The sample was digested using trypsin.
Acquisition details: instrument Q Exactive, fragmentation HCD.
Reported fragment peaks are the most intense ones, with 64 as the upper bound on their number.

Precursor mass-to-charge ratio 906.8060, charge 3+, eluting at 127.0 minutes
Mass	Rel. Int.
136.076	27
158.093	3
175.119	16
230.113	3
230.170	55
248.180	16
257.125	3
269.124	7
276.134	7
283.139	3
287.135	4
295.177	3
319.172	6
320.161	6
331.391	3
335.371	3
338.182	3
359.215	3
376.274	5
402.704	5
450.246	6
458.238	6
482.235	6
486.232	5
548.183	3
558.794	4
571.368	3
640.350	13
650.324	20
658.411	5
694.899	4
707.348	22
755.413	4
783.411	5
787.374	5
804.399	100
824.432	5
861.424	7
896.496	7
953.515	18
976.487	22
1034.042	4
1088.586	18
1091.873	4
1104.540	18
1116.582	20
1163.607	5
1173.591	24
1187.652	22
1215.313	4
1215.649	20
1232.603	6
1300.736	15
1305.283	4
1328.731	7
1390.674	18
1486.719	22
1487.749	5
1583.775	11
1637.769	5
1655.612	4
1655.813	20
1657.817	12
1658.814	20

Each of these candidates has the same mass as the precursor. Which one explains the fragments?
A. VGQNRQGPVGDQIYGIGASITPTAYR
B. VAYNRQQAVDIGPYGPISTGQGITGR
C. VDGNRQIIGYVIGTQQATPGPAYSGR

Chosen: C (VDGNRQIIGYVIGTQQATPGPAYSGR). Matched fragment ions of the b and y series: 2 for A, 1 for B and 18 for C.

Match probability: 99%
Peak annotations: 175.119 y_1, 319.172 y_3, 482.235 y_4, 650.324 y_6, 707.348 y_7, 804.399 y_8, 402.704 y_8++, 976.487 y_10, 1104.540 y_11, 1232.603 y_12, 1390.674 y_14, 783.411 b_7, 896.496 b_8, 953.515 b_9, 1116.582 b_10, 558.794 b_10++, 1215.649 b_11, 1328.731 b_12, 158.093 y_1-NH3, 787.374 y_8-NH3, 1486.719 y_15-NH3, 755.413 a_7, 1088.586 a_10, 1187.652 a_11, 1300.736 a_12, 230.113 internal TQ, 257.125 internal QQ, 269.124 internal GTQ-H2O, 287.135 internal GTQ, 320.161 internal GYV, 486.232 internal PGPAY, 136.076 Imm-Y